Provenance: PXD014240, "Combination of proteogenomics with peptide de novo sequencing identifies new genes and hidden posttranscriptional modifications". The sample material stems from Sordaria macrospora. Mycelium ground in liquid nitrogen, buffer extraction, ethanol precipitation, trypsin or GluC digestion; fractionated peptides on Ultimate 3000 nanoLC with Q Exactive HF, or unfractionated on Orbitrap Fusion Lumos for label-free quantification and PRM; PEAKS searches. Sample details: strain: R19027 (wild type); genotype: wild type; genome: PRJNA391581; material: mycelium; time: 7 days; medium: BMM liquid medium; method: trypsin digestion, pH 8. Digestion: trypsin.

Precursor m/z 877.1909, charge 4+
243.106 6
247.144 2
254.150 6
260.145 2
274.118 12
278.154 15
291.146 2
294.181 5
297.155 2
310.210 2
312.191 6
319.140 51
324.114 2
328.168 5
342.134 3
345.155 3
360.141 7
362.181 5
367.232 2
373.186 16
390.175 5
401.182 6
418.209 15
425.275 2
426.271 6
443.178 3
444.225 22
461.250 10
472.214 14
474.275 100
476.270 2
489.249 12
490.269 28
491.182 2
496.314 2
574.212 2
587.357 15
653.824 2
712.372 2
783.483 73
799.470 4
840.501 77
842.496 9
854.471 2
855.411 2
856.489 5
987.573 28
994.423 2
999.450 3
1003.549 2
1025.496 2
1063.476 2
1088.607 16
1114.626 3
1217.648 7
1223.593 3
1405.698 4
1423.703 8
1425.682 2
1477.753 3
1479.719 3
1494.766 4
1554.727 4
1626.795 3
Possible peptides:
  GNFVAPTLLTDVNHTMTVM[Oxidation]TEETFGPVIPVMK (0.50)
  GNFVAPTLLTDVNHTM[Oxidation]TVMTEETFGPVIPVMK (0.35)
Source protein: aldehyde dehydrogenase (NAD(+)) (SMACR_03754, A0A8S8ZIJ7) | Location: 347-378 | Species: Sordaria macrospora | Measured neutral mass: 3504.734 Da
Matched peaks (first sequence):
243.106 6 ?
247.144 2 internal FV
254.150 6 internal GPV
260.145 2 y2-H2O
274.118 12 ?
278.154 15 y2
291.146 2 a3
294.181 5 y5²⁺
297.155 2 ?
310.210 2 internal PVI
312.191 6 internal PTL
319.140 51 b3
324.114 2 ?
328.168 5 internal PVM
342.134 3 ?
345.155 3 ?
360.141 7 internal TEE
362.181 5 ?
367.232 2 internal GPVI
373.186 16 ?
390.175 5 ?
401.182 6 b4-NH3
418.209 15 b4
425.275 2 internal PTLL
426.271 6 ?
443.178 3 ?
444.225 22 ?
461.250 10 a5
472.214 14 b5-NH3
474.275 100 y4
476.270 2 ?
489.249 12 b5
490.269 28 ?
491.182 2 ?
496.314 2 ?
574.212 2 ?
587.357 15 y5
653.824 2 ?
712.372 2 ?
783.483 73 y7
799.470 4 ?
840.501 77 y8
842.496 9 ?
854.471 2 ?
855.411 2 ?
856.489 5 ?
987.573 28 y9
994.423 2 ?
999.450 3 ?
1003.549 2 ?
1025.496 2 ?
1063.476 2 ?
1088.607 16 y10
1114.626 3 ?
1217.648 7 y11
1223.593 3 ?
1405.698 4 ?
1423.703 8 ?
1425.682 2 ?
1477.753 3 ?
1479.719 3 ?
1494.766 4 ?
1554.727 4 ?
1626.795 3 ?